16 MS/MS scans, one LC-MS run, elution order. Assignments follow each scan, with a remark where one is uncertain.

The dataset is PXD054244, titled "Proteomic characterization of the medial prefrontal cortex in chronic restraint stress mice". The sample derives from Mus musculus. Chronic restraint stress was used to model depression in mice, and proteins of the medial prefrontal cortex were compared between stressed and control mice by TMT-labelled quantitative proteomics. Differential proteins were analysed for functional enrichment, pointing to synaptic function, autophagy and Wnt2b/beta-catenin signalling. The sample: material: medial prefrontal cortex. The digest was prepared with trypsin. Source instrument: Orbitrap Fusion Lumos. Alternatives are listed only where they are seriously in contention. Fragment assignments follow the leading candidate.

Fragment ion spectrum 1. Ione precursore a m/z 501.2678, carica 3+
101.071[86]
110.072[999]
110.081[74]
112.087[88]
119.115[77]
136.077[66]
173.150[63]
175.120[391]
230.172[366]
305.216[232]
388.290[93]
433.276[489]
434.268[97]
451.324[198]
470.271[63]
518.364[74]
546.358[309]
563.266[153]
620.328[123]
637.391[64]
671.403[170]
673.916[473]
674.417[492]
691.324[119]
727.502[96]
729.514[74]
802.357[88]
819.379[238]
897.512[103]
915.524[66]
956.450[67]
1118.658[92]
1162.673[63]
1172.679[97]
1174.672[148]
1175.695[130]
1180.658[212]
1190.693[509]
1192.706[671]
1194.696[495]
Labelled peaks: [(175.120, "y1"), (563.266, "y4"), (691.324, "y5"), (819.379, "y6"), (956.450, "y7"), (433.276, "b1"), (546.358, "b2"), (470.271, "b5^2"), (802.357, "y6-NH3"), (518.364, "a2"), (101.071, "immonium Q"), (110.072, "immonium H"), (112.087, "immonium R-NH3"), (305.216, "intact tag")]
ID: (tmtpro)-QIHQQLC(cam)DR, near certain
Modified residues: a TMTpro tag on the N-terminus and carbamidomethylation on C7
Calculated monoisotopic mass: 1500.7792 Da
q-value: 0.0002
Order not shown by the fragments: L6-D8

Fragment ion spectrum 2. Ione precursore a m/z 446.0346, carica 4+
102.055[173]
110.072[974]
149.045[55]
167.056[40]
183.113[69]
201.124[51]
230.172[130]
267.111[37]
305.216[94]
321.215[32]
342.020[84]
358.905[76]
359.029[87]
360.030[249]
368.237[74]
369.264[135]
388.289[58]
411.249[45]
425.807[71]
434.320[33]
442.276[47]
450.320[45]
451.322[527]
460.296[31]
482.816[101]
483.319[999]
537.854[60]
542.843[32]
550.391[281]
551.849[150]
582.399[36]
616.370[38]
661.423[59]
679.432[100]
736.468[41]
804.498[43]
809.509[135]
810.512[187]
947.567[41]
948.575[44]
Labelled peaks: [(451.322, "y1"), (550.391, "y2"), (679.432, "y3"), (369.264, "b1^2"), (425.807, "b2^2"), (483.319, "b3^2"), (551.849, "b4^2"), (368.237, "b4^3"), (616.370, "b5^2"), (411.249, "b5^3"), (661.423, "y3-H2O"), (542.843, "b4-H2O^2"), (267.111, "internal-HE"), (102.055, "immonium E"), (110.072, "immonium H"), (305.216, "intact tag")]
ID: (tmtpro)-K(tmtpro)LDHEVK(tmtpro), near certain
Modified residues: a TMTpro tag on the N-terminus, a TMTpro tag on K1 and a TMTpro tag on K7
Calculated monoisotopic mass: 1780.1029 Da
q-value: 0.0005
Order not shown by the fragments: none

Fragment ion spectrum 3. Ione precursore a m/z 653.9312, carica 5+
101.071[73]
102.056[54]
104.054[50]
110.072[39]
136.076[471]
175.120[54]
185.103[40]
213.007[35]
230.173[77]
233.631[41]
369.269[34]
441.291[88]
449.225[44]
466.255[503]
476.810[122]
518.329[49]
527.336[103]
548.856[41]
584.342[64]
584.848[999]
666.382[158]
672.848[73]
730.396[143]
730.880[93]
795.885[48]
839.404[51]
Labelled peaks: [(175.120, "y1"), (185.103, "y3^2"), (466.255, "y4"), (233.631, "y4^2"), (672.848, "y9^2"), (795.885, "y11^2"), (839.404, "y12^2"), (369.269, "b1^2"), (441.291, "b3^2"), (476.810, "b4^2"), (527.336, "b5^2"), (584.848, "b6^2"), (666.382, "b7^2"), (449.225, "y4-NH3"), (518.329, "b5-H2O^2"), (101.071, "immonium Q"), (102.056, "immonium E"), (104.054, "immonium M"), (110.072, "immonium H"), (136.076, "immonium Y")]
ID: (tmtpro)-K(tmtpro)GSATDYQESMDTDK(tmtpro)DDPHGR, near certain
Modified residues: a TMTpro tag on the N-terminus, a TMTpro tag on K1 and a TMTpro tag on K15
Calculated monoisotopic mass: 3264.6139 Da
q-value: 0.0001
Order not shown by the fragments: G2-S3, Q8-E9, M11-D12, T13-D17, H19-G20

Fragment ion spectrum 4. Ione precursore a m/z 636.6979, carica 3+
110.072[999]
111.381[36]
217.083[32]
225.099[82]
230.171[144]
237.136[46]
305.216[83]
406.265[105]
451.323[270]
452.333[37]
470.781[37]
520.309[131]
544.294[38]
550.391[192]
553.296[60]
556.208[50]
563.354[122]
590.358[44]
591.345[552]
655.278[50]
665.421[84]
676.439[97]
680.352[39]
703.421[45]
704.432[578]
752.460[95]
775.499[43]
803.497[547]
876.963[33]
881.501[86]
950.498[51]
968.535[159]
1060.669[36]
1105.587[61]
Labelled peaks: [(451.323, "y1"), (550.391, "y2"), (665.421, "y3"), (752.460, "y4"), (881.501, "y5"), (968.535, "y6"), (1105.587, "y7"), (553.296, "y7^2"), (406.265, "b1"), (520.309, "b2"), (591.345, "b3"), (704.432, "b4"), (803.497, "b5"), (470.781, "b6^2"), (544.294, "y7-H2O^2"), (563.354, "a3"), (676.439, "a4"), (775.499, "a5"), (217.083, "internal-SE"), (225.099, "internal-HS"), (237.136, "internal-VH"), (110.072, "immonium H"), (305.216, "intact tag")]
ID: (tmtpro)-TNALVHSESDVK(tmtpro), near certain
Modified residues: a TMTpro tag on the N-terminus and a TMTpro tag on K12
Calculated monoisotopic mass: 1907.0609 Da
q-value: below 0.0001
Order not shown by the fragments: none

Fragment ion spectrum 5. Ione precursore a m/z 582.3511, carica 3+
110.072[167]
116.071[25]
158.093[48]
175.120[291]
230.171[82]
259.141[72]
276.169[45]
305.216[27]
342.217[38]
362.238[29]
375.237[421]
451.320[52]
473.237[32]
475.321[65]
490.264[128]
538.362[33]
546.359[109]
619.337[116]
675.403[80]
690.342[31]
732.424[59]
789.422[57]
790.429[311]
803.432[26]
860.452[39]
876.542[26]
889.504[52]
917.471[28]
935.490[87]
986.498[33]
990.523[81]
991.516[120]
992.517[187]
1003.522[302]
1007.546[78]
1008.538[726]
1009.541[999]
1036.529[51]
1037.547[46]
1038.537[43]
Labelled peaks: [(451.320, "y1"), (538.362, "y2"), (876.542, "y5"), (619.337, "b3"), (732.424, "b4"), (110.072, "immonium H"), (305.216, "intact tag")]
ID: (tmtpro)-AQDLHPLQSK(tmtpro), likely / (tmtpro)-VAEAQLGGLRSALR, long shot
Probably co-isolated: (tmtpro)-GLAEDVTR, charge 2, m/z 582.83; its peaks: y1 175.120, y2 276.169, y3 375.237, b2 475.321, y4 490.264, b3 546.359, b4 675.403, y6 690.342, b5 790.429

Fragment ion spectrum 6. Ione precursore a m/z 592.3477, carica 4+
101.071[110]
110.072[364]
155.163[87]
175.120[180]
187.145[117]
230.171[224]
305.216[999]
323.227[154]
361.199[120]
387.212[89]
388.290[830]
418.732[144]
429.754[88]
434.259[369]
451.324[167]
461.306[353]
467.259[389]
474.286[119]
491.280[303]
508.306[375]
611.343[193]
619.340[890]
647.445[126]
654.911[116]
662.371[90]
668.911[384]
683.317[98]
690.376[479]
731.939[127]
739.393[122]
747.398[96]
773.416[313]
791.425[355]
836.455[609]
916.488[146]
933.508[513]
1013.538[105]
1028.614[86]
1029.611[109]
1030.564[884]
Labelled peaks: [(175.120, "y1"), (361.199, "y2"), (474.286, "y3"), (611.343, "y4"), (836.455, "y6"), (418.732, "y6^2"), (933.508, "y7"), (467.259, "y7^2"), (1030.564, "y8"), (731.939, "y9^2"), (434.259, "b1"), (491.280, "b2"), (619.340, "b3"), (690.376, "b4"), (791.425, "b5"), (668.911, "b7^2"), (916.488, "y7-NH3"), (1013.538, "y8-NH3"), (773.416, "b5-H2O"), (647.445, "internal-TLK(tmtpro)"), (101.071, "immonium Q"), (110.072, "immonium H"), (305.216, "intact tag")]
ID: (tmtpro)-EGQATLK(tmtpro)PPPQHLWR, near certain
Modified residues: a TMTpro tag on the N-terminus and a TMTpro tag on K7
Calculated monoisotopic mass: 2365.3516 Da
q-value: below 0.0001
Order not shown by the fragments: P10-Q11

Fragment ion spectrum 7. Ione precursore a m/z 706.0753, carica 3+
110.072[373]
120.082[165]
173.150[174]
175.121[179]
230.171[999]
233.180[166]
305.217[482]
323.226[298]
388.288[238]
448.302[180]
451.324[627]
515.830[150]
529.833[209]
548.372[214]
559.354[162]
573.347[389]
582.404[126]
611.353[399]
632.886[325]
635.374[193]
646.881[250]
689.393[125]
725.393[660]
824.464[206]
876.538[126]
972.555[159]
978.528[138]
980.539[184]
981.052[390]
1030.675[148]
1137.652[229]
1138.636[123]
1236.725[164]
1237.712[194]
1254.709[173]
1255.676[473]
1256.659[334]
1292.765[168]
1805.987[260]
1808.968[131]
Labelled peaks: [(451.324, "y1"), (611.353, "y2"), (725.393, "y3"), (824.464, "y4"), (448.302, "b3^2"), (529.833, "b4^2"), (573.347, "b5^2"), (1292.765, "b6"), (646.881, "b6^2"), (120.082, "immonium F"), (305.217, "intact tag")]
ID: (tmtpro)-K(tmtpro)TGYSFVNC(cam)K(tmtpro), near certain
Modified residues: a TMTpro tag on the N-terminus, a TMTpro tag on K1, carbamidomethylation on C9 and a TMTpro tag on K10
Calculated monoisotopic mass: 2115.1968 Da
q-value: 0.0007
Order not shown by the fragments: K1-G3

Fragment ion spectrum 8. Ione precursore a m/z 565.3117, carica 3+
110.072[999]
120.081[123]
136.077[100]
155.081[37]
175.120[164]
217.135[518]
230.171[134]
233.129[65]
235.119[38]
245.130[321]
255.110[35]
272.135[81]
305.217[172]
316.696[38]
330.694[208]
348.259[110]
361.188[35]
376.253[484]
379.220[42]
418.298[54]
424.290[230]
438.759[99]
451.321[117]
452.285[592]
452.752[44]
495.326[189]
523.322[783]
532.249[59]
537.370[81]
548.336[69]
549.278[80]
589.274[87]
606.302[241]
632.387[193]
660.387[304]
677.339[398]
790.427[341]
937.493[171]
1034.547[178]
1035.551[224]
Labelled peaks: [(175.120, "y1"), (549.278, "y4"), (606.302, "y5"), (677.339, "y6"), (790.427, "y7"), (937.493, "y8"), (1034.547, "y9"), (376.253, "b1"), (523.322, "b2"), (660.387, "b3"), (330.694, "b3^2"), (379.220, "b4^2"), (452.752, "b5^2"), (272.135, "y2-NH3"), (532.249, "y4-NH3"), (589.274, "y5-NH3"), (348.259, "a1"), (495.326, "a2"), (632.387, "a3"), (155.081, "internal-GP"), (217.135, "internal-PF-CO"), (235.119, "internal-HP"), (245.130, "internal-PF"), (110.072, "immonium H"), (120.081, "immonium F"), (136.077, "immonium Y"), (305.217, "intact tag"), (1035.551, "y9 isotope")]
ID: (tmtpro)-AFHPFIAGPYNR, near certain
Modified residues: a TMTpro tag on the N-terminus
Calculated monoisotopic mass: 1692.9061 Da
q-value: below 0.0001
Order not shown by the fragments: P9-N11

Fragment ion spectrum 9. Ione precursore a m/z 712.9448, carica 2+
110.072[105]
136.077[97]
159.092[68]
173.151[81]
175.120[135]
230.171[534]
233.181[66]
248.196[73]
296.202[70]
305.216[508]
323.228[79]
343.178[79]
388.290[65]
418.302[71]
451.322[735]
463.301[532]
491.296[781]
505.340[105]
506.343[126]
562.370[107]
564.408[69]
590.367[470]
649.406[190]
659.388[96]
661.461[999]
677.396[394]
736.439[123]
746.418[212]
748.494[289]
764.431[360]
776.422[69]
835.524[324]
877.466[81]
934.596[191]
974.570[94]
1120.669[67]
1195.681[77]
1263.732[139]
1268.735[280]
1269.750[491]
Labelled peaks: [(451.322, "y1"), (564.408, "y2"), (661.461, "y3"), (748.494, "y4"), (835.524, "y5"), (934.596, "y6"), (491.296, "b1"), (590.367, "b2"), (677.396, "b3"), (764.431, "b4"), (974.570, "b6"), (659.388, "b3-H2O"), (746.418, "b4-H2O"), (463.301, "a1"), (562.370, "a2"), (649.406, "a3"), (736.439, "a4"), (159.092, "immonium W"), (305.216, "intact tag")]
ID: (tmtpro)-WVSSPLK(tmtpro), near certain
Modified residues: a TMTpro tag on the N-terminus and a TMTpro tag on K7
Calculated monoisotopic mass: 1423.8684 Da
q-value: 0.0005
Order not shown by the fragments: none

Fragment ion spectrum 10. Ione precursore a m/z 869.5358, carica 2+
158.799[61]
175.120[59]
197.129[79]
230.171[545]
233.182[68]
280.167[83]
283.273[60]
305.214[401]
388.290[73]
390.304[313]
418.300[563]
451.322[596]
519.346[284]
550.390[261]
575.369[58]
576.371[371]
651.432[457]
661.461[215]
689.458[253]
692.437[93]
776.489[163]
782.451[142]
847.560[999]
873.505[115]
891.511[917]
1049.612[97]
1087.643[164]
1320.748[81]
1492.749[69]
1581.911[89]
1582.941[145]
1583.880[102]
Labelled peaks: [(451.322, "y1"), (550.390, "y2"), (651.432, "y3"), (847.560, "y5"), (1049.612, "y7"), (1320.748, "y10"), (418.300, "b1"), (519.346, "b2"), (576.371, "b3"), (689.458, "b4"), (776.489, "b5"), (891.511, "b6"), (1087.643, "b8"), (873.505, "b6-H2O"), (390.304, "a1"), (661.461, "a4"), (197.129, "internal-PV"), (305.214, "intact tag")]
ID: (tmtpro)-LTGISDPVTVK(tmtpro), near certain
Modified residues: a TMTpro tag on the N-terminus and a TMTpro tag on K11
Calculated monoisotopic mass: 1737.0533 Da
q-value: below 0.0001
Order not shown by the fragments: P7-V8

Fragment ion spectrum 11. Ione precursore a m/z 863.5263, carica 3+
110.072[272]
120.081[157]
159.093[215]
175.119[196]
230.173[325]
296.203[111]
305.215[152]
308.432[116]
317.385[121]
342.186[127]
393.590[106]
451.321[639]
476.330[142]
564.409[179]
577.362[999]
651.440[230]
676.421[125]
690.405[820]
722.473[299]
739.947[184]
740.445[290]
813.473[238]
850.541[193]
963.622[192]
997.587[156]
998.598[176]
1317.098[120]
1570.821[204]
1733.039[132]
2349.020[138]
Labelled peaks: [(451.321, "y1"), (564.409, "y2"), (651.440, "y3"), (722.473, "y4"), (850.541, "y5"), (963.622, "y6"), (476.330, "b3^2"), (577.362, "b5^2"), (690.405, "b7^2"), (739.947, "b8^2"), (813.473, "b9^2"), (120.081, "immonium F"), (305.215, "intact tag"), (740.445, "b8^2 isotope")]
ID: (tmtpro)-K(tmtpro)TISDPEVFLQASLK(tmtpro), near certain
Modified residues: a TMTpro tag on the N-terminus, a TMTpro tag on K1 and a TMTpro tag on K15
Calculated monoisotopic mass: 2587.5407 Da
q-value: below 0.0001
Order not shown by the fragments: K1-I3, S4-D5, P6-E7

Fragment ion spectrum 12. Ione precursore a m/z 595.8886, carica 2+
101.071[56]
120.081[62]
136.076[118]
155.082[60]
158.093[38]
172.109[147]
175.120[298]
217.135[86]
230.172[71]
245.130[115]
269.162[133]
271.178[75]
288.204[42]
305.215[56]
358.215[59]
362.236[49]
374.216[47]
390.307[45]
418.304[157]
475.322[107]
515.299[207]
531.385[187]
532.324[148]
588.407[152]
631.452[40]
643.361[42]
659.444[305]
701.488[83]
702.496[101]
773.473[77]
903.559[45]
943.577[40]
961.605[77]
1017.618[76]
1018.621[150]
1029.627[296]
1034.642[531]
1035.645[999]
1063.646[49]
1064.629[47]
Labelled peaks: [(175.120, "y1"), (288.204, "y2"), (532.324, "y4"), (773.473, "y6"), (418.304, "b1"), (531.385, "b2"), (659.444, "b3"), (903.559, "b5"), (158.093, "y1-NH3"), (271.178, "y2-NH3"), (515.299, "y4-NH3"), (643.361, "y5-NH3"), (390.307, "a1"), (631.452, "a3"), (358.215, "internal-PFL"), (101.071, "immonium Q"), (120.081, "immonium F"), (305.215, "intact tag")]
ID: (tmtpro)-LLQPFLR, very likely
Modified residues: a TMTpro tag on the N-terminus
Calculated monoisotopic mass: 1189.7508 Da
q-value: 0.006
Order not shown by the fragments: P4-F5

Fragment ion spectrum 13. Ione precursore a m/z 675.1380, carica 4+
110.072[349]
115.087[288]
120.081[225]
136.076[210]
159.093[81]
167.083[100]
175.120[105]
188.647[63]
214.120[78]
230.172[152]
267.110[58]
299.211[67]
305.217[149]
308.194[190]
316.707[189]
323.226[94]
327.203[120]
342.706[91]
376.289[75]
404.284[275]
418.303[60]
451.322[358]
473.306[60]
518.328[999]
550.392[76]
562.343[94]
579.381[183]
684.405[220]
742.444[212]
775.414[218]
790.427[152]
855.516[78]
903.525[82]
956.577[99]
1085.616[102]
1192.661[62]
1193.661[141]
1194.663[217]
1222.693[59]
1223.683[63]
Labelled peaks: [(451.322, "y1"), (579.381, "y2"), (742.444, "y3"), (956.577, "y5"), (1085.616, "y6"), (1222.693, "y7"), (404.284, "b1"), (518.328, "b2"), (775.414, "b4"), (376.289, "a1"), (214.120, "internal-GGV"), (267.110, "internal-HE"), (327.203, "internal-IGGV"), (110.072, "immonium H"), (120.081, "immonium F"), (136.076, "immonium Y"), (305.217, "intact tag")]
ID: (tmtpro)-VNPC(cam)IGGVILFHETLYQK(tmtpro) isolated at M+1, very likely
Modified residues: a TMTpro tag on the N-terminus, carbamidomethylation on C4 and a TMTpro tag on K18
Calculated monoisotopic mass: 2695.5017 Da
Order not shown by the fragments: P3-C4, I5-F11, T14-L15

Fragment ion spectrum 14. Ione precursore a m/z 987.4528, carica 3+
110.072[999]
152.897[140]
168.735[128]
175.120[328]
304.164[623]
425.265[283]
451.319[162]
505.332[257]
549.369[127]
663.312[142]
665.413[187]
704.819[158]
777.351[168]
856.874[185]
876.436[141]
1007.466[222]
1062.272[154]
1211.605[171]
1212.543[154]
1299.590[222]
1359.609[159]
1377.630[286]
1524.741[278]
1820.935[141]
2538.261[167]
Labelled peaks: [(175.120, "y1"), (304.164, "y2"), (663.312, "y5"), (777.351, "y6"), (876.436, "y7"), (1007.466, "y8"), (1377.630, "y11"), (1524.741, "y12"), (1212.543, "b10"), (1299.590, "b11"), (856.874, "b14^2"), (110.072, "immonium H")]
ID: (tmtpro)-GSQSSGSDSDSHFEQLMVNMLDER, very likely
Modified residues: a TMTpro tag on the N-terminus
Calculated monoisotopic mass: 2959.3249 Da
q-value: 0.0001
Order not shown by the fragments: G1-D10, Q15-L16, M20-D22

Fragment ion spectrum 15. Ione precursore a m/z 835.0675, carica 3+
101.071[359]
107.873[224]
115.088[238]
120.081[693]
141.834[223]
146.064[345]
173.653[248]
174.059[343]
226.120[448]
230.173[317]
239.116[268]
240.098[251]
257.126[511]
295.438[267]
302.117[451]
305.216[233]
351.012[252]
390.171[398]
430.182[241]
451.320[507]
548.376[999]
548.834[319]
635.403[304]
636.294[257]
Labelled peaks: [(451.320, "y1"), (548.376, "y2"), (635.403, "y3"), (174.059, "b1"), (302.117, "b2"), (430.182, "b3"), (146.064, "a1"), (226.120, "internal-PQ"), (257.126, "internal-QQ"), (101.071, "immonium Q"), (120.081, "immonium F"), (305.216, "intact tag")]
ID: (ac)-MQQAPQPYEFFSEENSPK(tmtpro), very likely
Modified residues: acetylation on the N-terminus and a TMTpro tag on K18
Calculated monoisotopic mass: 2502.1698 Da
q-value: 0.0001
Order not shown by the fragments: A4-N15

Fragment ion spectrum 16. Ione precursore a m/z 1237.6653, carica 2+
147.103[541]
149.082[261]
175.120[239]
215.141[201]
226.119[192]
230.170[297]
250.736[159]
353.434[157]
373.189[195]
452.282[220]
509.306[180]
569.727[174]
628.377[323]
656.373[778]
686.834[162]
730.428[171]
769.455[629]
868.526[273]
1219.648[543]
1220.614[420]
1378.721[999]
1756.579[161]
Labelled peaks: [(175.120, "y1"), (1378.721, "y14"), (452.282, "b1"), (509.306, "b2"), (656.373, "b3"), (769.455, "b4"), (868.526, "b5"), (373.189, "y3-NH3"), (628.377, "a3"), (215.141, "internal-TL")]
ID: (tmtpro)-FGFIVIDGSGALFGTLQGNTR, very likely
Modified residues: a TMTpro tag on the N-terminus
Calculated monoisotopic mass: 2473.3290 Da
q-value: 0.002
Order not shown by the fragments: I6-D7, G8-T20